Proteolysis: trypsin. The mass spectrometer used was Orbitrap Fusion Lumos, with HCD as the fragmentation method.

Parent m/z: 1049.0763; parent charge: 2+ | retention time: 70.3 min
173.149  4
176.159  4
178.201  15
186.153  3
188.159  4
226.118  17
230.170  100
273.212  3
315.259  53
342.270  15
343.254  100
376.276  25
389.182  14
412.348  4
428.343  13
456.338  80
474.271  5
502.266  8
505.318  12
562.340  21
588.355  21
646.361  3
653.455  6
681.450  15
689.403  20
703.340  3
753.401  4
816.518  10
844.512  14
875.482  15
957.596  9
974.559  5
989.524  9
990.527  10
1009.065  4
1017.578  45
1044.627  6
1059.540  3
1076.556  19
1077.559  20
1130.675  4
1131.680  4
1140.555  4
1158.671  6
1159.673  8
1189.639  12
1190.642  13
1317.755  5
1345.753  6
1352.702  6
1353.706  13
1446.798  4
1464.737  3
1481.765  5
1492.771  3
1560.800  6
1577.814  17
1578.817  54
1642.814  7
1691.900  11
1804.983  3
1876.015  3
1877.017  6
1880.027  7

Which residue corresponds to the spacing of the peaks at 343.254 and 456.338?
Gap: 113.084 | Match: leucine or isoleucine (L/I) | Residue mass: 113.084

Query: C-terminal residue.
The residue is lysine (K).

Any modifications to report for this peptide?
Yes, the following: a TMT 6/10/11-plex tag on the N-terminus, oxidation on M11 and a TMT 6/10/11-plex tag on K13.

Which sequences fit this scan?
* [TMT6plex]-ILPQYLSNWTM[Oxidation]EK[TMT6plex] | 99%

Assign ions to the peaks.
b1 = 343.25 | whole tag = 230.17 | b2 = 456.34 | a1 = 315.26 | y1 = 376.28 | y3-64 = 588.36 | y4-64 = 689.40 | y7-64 isotope = 1077.56 | y7-64 = 1076.56 | y11-64 = 1577.81 | b4 = 681.45 | y5-64 = 875.48 | b5 = 844.51 | internal PQY = 389.18 | y8-64 isotope = 1190.64 | a2 = 428.34 | y2 = 505.32 | y8-64 = 1189.64 | y6-64 isotope = 990.53 | a5 = 816.52 | y6-64 = 989.52 | b6 = 957.60 | internal LPQY = 502.27 | y9-64 = 1352.70 | a4 = 653.46 | b7 = 1044.63 | b8 = 1158.67 | a8 isotope = 1131.68 | y7 = 1140.56 | y4 = 753.40 | a8 = 1130.68 | internal PQYLSN = 703.34

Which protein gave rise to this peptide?
Apoptosis-inducing factor 1, mitochondrial (Aifm1, Q9Z0X1), residues 342 to 354.

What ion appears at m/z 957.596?
The peak at m/z 957.596 is b6: the first 6 residues (ILPQYL), charge 1+.

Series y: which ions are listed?
y1, y2, y4 and y7.

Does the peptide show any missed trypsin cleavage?
No missed cleavages.